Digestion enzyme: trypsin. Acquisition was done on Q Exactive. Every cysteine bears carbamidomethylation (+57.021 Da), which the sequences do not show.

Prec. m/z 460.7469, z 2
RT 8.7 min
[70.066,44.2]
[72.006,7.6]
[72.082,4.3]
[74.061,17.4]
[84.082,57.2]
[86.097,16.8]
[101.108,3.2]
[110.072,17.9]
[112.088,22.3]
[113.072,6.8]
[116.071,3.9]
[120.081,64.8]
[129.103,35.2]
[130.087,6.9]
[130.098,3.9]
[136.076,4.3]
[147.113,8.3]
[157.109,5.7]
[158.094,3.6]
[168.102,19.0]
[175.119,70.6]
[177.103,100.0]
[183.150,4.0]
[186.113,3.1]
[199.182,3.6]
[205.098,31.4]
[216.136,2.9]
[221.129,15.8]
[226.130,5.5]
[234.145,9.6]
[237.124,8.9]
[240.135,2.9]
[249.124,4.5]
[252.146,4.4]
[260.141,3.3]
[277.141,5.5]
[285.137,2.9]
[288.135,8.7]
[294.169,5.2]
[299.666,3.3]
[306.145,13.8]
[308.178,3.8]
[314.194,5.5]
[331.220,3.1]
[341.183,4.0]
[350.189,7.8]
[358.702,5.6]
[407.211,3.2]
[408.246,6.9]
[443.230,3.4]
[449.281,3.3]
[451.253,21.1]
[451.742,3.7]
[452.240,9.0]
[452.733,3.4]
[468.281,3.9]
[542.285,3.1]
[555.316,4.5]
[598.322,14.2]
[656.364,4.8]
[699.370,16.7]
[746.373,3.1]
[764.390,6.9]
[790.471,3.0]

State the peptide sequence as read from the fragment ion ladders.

From precursor m/z 460.7469 and charge 2+, the neutral mass comes to 919.479 Da.

The y-ion series, read from the C-terminus, with a start of 19.018 (water plus a proton):
y1 175.119: +156.101 = R
y2 331.220: +156.101 = R
y3 468.281: +137.061 = H
Step from the final y ion to the whole peptide (MH+): 452.21 = an unread stretch

b series, N-terminal residue first, counted from a proton (1.007):
b2 205.098: +204.091 = a mass that would fit F + G
b3 306.145: +101.047 = T
b? 746.373: +440.228 = an unread stretch
(MH+ - H2O) less the final b ion: 156.10 = R

b 306.145 plus y 468.281 differs from the neutral mass plus two protons by 147.07 = F

From these steps alone: <gap 204.091>TFHRR.

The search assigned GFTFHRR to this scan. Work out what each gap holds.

204.091 Da is GF, whose residues add up to 204.090.
Total: 919.478 Da calculated, 919.479 Da from the precursor.

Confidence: firm
Fragment ions:
* 74.06 = T immonium
* 110.07 = H immonium
* 112.09 = R-NH3 immonium
* 120.08 = F immonium
* 157.11 = y1-H2O
* 158.09 = y1-NH3
* 175.12 = y1
* 177.10 = a2
* 205.10 = b2
* 221.13 = int FT-CO
* 249.12 = int FT
* 285.14 = int FH
* 288.14 = b3-H2O
* 294.17 = int HR
* 299.67 = y4-NH3++
* 306.15 = b3
* 308.18 = y4++
* 314.19 = y2-NH3
* 331.22 = y2
* 350.19 = y5-NH3++
* 358.70 = y5++
* 451.25 = y3-NH3
* 451.74 = prec-H2O++
* 468.28 = y3
* 542.29 = int TFHR
* 598.32 = y4-NH3
* 699.37 = y5-NH3
* 746.37 = b6